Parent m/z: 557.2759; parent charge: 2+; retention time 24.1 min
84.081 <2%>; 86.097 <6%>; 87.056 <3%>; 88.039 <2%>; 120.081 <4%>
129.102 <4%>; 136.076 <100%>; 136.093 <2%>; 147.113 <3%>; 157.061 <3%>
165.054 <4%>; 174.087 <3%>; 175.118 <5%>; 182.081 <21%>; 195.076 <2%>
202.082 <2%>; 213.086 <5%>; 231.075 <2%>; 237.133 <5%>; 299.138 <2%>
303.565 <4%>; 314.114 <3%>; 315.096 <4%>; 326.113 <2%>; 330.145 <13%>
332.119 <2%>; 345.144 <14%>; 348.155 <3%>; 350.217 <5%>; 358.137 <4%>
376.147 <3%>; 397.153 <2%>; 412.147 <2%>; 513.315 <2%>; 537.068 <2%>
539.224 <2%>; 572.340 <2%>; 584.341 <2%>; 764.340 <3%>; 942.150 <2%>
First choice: VHLPQAAAC(triox)R
Est. probability: 40%
Observed mass: 1112.537 Da
Fragment matches:
- 86.10: immonium L/I
- 175.12: y1
- 237.13: b2
- 350.22: b3
- 764.34: y7
- 539.22: y5
- 326.11: y2
- 397.15: y3

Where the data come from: The origin of the sample is Bos taurus. Recorded for this sample: strain: German Holstein; material: kidney cortex and medulla; medium: total mixed ration, 15% crude protein. Protein cleavage by trypsin. Recorded on Q Exactive HF.